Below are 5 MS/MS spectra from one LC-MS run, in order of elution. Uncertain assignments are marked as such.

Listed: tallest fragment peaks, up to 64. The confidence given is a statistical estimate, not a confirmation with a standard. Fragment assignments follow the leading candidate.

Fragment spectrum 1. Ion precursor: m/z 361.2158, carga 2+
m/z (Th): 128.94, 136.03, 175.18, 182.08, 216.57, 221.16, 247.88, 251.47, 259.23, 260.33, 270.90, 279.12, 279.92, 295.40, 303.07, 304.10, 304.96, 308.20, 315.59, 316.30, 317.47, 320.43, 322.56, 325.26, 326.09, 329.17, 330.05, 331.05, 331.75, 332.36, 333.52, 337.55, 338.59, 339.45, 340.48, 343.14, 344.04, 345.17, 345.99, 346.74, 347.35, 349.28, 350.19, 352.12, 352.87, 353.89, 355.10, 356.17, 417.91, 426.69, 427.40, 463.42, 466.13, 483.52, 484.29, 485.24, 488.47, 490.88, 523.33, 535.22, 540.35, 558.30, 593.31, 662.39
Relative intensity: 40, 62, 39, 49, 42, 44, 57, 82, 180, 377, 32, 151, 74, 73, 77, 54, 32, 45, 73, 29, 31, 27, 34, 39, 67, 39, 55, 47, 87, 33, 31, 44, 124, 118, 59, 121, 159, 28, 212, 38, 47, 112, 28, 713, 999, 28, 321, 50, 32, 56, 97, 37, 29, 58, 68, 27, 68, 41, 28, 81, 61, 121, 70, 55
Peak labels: no assignments
Interpretation: unassigned

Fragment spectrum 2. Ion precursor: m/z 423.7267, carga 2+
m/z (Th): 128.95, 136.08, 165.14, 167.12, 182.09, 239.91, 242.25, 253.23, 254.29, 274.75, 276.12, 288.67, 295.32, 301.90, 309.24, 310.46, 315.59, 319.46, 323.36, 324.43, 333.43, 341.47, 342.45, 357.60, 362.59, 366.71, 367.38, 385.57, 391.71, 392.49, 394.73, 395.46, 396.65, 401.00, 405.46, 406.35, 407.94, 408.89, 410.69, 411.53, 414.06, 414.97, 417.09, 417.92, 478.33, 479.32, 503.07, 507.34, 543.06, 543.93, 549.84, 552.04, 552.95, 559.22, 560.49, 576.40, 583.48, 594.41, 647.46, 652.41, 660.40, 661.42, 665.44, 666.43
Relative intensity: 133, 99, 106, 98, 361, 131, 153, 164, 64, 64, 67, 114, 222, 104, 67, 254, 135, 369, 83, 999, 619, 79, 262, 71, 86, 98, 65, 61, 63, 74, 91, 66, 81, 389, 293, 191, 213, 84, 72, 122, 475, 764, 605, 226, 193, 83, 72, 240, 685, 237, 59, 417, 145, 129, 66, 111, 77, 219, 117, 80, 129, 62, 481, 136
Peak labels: no assignments
Interpretation: unassigned

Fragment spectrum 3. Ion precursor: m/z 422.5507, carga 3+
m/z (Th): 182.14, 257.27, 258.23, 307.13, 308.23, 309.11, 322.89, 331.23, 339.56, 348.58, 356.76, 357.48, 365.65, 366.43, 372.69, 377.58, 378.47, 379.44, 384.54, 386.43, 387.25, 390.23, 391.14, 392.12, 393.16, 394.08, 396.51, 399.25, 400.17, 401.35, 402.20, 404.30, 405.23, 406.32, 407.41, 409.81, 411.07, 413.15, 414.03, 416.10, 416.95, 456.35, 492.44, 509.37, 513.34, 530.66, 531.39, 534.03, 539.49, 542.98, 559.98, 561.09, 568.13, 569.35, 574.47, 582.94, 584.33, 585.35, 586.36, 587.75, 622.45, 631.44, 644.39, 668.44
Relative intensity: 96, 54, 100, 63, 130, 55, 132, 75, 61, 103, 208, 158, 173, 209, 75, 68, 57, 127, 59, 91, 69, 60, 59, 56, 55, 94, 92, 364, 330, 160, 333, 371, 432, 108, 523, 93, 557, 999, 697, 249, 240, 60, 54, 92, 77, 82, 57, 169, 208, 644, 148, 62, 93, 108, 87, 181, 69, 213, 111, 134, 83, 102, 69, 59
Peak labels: no assignments
Interpretation: unknown

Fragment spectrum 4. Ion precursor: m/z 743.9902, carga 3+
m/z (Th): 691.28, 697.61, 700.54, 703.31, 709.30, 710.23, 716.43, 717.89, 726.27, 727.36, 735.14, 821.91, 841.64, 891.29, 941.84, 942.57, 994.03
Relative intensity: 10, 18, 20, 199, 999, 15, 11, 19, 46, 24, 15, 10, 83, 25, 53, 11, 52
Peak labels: no assignments
Interpretation: no peptide assigned

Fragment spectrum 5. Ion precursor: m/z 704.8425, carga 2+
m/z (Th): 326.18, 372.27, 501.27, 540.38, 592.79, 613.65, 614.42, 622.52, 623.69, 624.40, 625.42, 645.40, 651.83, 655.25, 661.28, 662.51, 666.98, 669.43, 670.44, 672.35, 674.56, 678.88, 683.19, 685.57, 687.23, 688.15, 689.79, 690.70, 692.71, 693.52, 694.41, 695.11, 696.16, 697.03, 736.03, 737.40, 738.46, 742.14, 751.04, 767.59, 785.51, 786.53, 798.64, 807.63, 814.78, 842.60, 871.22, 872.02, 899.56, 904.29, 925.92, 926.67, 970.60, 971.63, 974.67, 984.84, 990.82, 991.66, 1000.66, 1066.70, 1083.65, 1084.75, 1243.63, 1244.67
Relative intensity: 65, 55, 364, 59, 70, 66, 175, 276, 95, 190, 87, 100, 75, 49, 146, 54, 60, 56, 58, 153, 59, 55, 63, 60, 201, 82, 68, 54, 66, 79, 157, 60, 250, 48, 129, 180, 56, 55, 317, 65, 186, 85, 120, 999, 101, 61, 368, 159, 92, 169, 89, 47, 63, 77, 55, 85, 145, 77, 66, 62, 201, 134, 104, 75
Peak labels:
| m/z | ion |
|---|---|
| 326.18 | y2 +C(+57.02)F |
| 624.40 | y5 +NAL |
| 737.40 | y6 +I |
| 672.35 | b7 |
| 785.51 | b8 +I |
| 899.56 | b9 +N |
| 970.60 | b10 +A |
| 1083.65 | b11 +L |
| 1243.63 | b12 +C(+57.02) |
| 767.59 | b8-H2O |
| 1066.70 | b11-NH3 |
| 696.16 | prec-H2O++ |
| 625.42 | y5 iso1 |
| 738.46 | y6 iso1 |
| 786.53 | b8 iso1 |
| 1084.75 | b11 iso1 |
| 1244.67 | b12 iso1 |
Interpretation: TLDGGDIINALC(+57.02)F [0.98]
Formula: C61H97N15O21S | Bonds covered: 6 of 12 | Taxon: Homo sapiens

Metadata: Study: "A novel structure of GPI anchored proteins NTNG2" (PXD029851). The sample was taken from Homo sapiens. The study examines which ethanolamine-phosphate on the GPI glycan (on the second or third mannose) bridges the GPI-anchored protein NTNG2. HA-tagged NTNG2 expressed in Expi293F cells was released by PI-PLC, purified, and its C-terminal GPI-linked peptide was characterised by LC-MS/MS. A single run is deposited. HA-NTNG2 expressed in Expi293F cells, released by PI-PLC, affinity-purified, SDS-PAGE, in-gel chymotrypsin digestion; nano reversed-phase C18 LC-MS/MS on LTQ Orbitrap Velos. Conditions of this sample: strain: Expi293F; material: purified protein from PI-PLC-released cell supernatant; genotype: transient expression of HA-NTNG2; extract: HA affinity purification, in-gel chymotrypsin digest. The proteins underwent chymotrypsin digestion. Run on LTQ Orbitrap Velos. Expect fragment mass errors of up to 0.5 m/z.